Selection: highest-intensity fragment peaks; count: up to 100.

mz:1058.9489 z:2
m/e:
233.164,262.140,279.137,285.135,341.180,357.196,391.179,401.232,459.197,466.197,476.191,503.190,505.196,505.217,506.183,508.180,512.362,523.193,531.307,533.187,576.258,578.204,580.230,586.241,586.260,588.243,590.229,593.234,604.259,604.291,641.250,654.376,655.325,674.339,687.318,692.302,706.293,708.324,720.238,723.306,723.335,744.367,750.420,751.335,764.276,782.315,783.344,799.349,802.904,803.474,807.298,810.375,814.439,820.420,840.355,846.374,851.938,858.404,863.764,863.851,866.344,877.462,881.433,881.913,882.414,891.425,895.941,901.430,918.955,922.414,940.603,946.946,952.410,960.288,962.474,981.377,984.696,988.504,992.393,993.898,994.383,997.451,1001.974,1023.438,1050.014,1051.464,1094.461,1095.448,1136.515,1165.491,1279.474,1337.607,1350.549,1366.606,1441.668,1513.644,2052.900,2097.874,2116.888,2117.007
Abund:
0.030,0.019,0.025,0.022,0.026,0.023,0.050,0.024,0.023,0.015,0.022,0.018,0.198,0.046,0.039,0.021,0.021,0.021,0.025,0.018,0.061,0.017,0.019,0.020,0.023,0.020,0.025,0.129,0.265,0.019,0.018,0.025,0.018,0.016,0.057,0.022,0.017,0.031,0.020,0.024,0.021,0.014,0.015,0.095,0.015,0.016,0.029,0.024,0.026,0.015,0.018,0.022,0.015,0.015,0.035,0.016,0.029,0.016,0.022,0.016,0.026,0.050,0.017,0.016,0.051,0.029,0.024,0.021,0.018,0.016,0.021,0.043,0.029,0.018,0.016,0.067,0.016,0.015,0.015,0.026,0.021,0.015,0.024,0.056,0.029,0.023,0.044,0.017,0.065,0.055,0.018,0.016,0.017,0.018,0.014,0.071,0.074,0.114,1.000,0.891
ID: M[Oxidation]VEEVFSNAIDC[Carbamidomethyl]LSDEDK (firm, 99%)
Modifications: oxidation on M1 and carbamidomethylation on C12
Calculated mass: 2115.8977 Da
Bonds covered: 10 of 17
Order taken from the database: M1-E4, S7-N8, C12-L13, S14-D15, D17-K18
What each peak is: 2116.89 [prec], 604.26 [b5], 505.20 [b4], 593.23 [y5], 751.34 [b6], 1513.64 [y13], 981.38 [y8], 1136.52 [b10], 1023.44 [b9], 1165.49 [y10], 391.18 [y3], 1094.46 [y9], 952.41 [b8], 866.34 [y7], 586.26 [b5-H2O], 723.34 [a6], 262.14 [y2], 1366.61 [y12]

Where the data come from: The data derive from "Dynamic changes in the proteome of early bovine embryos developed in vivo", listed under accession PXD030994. The specimen is from Bos taurus. Sample details: strain: Holstein (donor dams); material: pooled embryos; setting: developed in vivo; time: blastocyst. Cleavage enzyme: trypsin. The experiment used timsTOF Pro as its mass spectrometer.